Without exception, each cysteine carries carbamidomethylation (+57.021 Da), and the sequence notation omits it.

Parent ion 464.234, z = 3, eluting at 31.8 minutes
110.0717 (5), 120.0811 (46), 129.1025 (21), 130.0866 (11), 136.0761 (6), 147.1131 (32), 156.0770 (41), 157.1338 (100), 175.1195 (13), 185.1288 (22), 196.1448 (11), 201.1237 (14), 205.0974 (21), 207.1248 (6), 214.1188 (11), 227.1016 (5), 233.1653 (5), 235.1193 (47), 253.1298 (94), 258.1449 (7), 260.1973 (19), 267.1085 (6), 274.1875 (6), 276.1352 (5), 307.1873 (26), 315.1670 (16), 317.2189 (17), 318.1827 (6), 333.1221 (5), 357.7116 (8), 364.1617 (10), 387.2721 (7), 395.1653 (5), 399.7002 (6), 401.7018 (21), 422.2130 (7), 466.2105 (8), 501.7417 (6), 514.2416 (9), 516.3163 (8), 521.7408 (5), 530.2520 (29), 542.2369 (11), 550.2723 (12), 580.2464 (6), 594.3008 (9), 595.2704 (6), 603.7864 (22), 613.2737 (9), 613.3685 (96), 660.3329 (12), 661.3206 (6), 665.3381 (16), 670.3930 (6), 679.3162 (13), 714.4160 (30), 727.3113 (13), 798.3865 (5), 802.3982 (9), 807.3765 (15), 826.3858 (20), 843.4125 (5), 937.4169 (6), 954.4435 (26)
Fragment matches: 157.1338 (a_2), 253.1298 (y_2), 235.1193 (y_2-H2O), 120.0811 (immonium F), 156.0770 (y_1), 530.2520 (y_10²⁺), 185.1288 (b_2), 603.7864 (y_11²⁺), 401.7018 (y_7²⁺), 205.0974 (internal FG), 665.3381 (y_6), 660.3329 (y_12²⁺), 214.1188 (internal NV), 364.1617 (y_3-NH3), 802.3982 (y_7), 594.3008 (y_5), 422.2130 (internal HANV), 318.1827 (internal LFG), 595.2704 (y_11-NH3²⁺), 501.7417 (y_9²⁺), 267.1085 (internal EH), 521.7408 (y_10-NH3²⁺), 395.1653 (internal GAEH), 276.1352 (internal FGA), 110.0717 (immonium H)
Plausible peptides: {"ALFGAEHANVQPH": "99%"}
Modified residues: none | Molecular formula: C62H91N19O18 | Theoretical neutral mass: 1389.6789 Da | Intensity explained: 51% | Backbone bonds with an ion: 9 of 12 | Precursor neutral mass: 1389.680 Da | Stretches of unproven order: A5-E6, N9-Q11

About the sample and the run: Species: Moorella thermoacetica ATCC 39073. Experimental condition: strain: ATCC 39073. Digest: trypsin. The spectra come from Orbitrap Fusion Lumos, and fragmentation was by HCD.